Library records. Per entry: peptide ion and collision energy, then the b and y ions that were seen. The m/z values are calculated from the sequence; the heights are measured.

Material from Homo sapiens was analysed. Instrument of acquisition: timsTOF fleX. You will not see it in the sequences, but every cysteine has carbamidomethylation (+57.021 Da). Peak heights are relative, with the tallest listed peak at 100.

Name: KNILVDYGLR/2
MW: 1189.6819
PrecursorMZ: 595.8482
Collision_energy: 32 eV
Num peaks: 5
722.383 32 y6
835.467 82 y7
948.551 100 y8
1016.578 45 b9
1062.594 74 y9

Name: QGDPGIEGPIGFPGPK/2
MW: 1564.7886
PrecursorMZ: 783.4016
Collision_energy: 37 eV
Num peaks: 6
398.167 64 b4
697.315 100 b7
869.488 53 y9
998.531 65 y10
1111.615 13 y11
1168.563 24 b12

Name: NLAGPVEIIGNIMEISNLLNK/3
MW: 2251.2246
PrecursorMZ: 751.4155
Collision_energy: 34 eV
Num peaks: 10
681.357 27 b7
801.483 15 y7
907.525 12 b9
930.525 100 y8
949.027 25 y17^2
964.546 33 b10
977.538 83 y18^2
1013.056 68 y19^2
1061.566 35 y9
1078.589 38 b11

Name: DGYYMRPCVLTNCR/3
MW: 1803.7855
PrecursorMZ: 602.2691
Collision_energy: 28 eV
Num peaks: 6
735.829 100 b12^2
845.387 86 y13^2
922.423 66 y7
1019.476 98 y8
1043.407 45 b8
1142.476 21 b9

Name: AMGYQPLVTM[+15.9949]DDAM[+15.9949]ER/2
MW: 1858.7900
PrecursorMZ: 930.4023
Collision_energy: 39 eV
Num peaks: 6
860.433 69 b8
899.323 70 y7
961.481 12 b9
1000.371 100 y8
1099.439 13 y9
1108.517 13 b10

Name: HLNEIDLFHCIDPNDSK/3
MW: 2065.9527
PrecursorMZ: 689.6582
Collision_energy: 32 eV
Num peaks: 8
754.354 11 b12^2
908.912 44 y15^2
917.415 66 b15^2
948.409 59 y8
960.931 62 b16^2
965.454 100 y16^2
982.499 67 b8
1085.468 48 y9

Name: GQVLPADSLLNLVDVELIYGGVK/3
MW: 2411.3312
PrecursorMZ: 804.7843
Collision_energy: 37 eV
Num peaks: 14
596.335 42 y11^2
768.389 22 b8
878.498 30 y8
881.473 33 b9
924.012 44 y17^2
977.567 94 y9
994.557 29 b10
1008.057 100 y19^2
1064.599 71 y20^2
1092.594 67 y10
1108.600 19 b11
1114.133 33 y21^2
1191.662 38 y11
1221.684 47 b12

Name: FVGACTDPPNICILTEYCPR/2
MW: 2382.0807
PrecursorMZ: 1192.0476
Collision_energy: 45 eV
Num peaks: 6
724.308 39 y5
825.356 80 y6
938.440 57 y7
1051.524 95 y8
1172.541 100 b11
1211.555 55 y9

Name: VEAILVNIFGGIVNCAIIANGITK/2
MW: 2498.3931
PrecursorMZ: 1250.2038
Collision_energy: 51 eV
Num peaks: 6
852.519 100 b8
900.551 38 y9
999.587 19 b9
1056.609 24 b10
1060.582 48 y10
1174.625 50 y11

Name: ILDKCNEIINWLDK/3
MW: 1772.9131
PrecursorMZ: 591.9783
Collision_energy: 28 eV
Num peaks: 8
774.380 100 y12^2
788.430 38 y6
830.922 68 y13^2
873.413 65 b7
901.514 16 y7
986.498 33 b8
1030.557 17 y8
1099.582 33 b9

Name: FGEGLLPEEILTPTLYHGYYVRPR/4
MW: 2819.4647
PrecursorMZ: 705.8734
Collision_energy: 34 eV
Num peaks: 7
761.402 27 y12^2
925.010 61 y15^2
972.467 100 b9
989.531 26 y16^2
1054.052 49 y17^2
1085.551 41 b10
1102.579 43 y18^2

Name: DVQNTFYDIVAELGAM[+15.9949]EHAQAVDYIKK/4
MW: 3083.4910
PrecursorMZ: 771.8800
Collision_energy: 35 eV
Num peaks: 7
788.893 22 y14^2
845.435 41 y15^2
909.956 93 y16^2
945.475 100 y17^2
983.411 14 b8
995.009 16 y18^2
1096.495 61 b9

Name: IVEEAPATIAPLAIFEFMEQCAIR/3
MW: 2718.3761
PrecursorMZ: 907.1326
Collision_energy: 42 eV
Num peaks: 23
454.210 2 y7^2
592.265 8 y9^2
639.335 17 b6
722.342 3 y11^2
776.372 2 y6
811.420 2 b8
814.402 11 y13^2
862.929 16 y14^2
898.447 16 y15^2
907.412 28 y7
924.504 19 b9
954.989 3 y16^2
995.541 100 b10
1041.031 14 y18^2
1054.481 4 y8
1089.558 12 y19^2
1092.594 10 b11
1125.077 11 y20^2
1183.523 12 y9
1189.598 9 y21^2
1205.678 9 b12
1276.715 2 b13
1330.592 2 y10

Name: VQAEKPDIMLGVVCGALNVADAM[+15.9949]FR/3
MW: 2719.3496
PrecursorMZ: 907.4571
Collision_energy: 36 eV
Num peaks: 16
720.342 26 y13^2
726.324 75 y6
825.392 14 y7
834.926 14 b16^2
881.473 12 b8
891.468 49 b17^2
939.435 90 y8
948.490 67 b18^2
998.024 100 b19^2
1012.513 32 b9
1033.542 94 b20^2
1052.519 25 y9
1123.556 61 y10
1125.597 54 b10
1126.574 59 b22^2
1180.578 46 y11